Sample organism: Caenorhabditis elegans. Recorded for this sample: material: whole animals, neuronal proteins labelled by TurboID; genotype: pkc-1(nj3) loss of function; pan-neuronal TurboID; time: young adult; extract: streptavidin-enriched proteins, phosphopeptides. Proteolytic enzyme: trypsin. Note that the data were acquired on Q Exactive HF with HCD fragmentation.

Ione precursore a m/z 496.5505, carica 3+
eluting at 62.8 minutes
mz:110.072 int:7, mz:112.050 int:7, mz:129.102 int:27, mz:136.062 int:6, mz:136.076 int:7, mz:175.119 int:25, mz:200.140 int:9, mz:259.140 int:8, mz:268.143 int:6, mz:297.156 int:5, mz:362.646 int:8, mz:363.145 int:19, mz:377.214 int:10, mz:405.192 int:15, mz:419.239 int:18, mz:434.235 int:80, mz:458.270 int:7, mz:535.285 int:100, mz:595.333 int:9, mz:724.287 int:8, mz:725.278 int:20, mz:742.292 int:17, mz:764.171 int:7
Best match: QKDDAS[Phospho]DITGTTR
Assignment confidence: highly likely
Mass error: -0.3 ppm | Cleavages seen: 4 of 12 | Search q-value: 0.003 | Protein: Bridge-like lipid transfer protein family member 1 C-terminal domain-containing protein (lpd-3, A0A0K3AUC6) | Location: 3334-3346 | Taxon: Caenorhabditis elegans | Residues whose order the peaks leave open: Q1-I8
Peak assignments: 175.119 y(1), 259.140 y(2)-NH3, 268.143 y(5)^2+, 377.214 y(3), 434.235 y(4), 535.285 y(5), 742.292 b(7)-H3PO4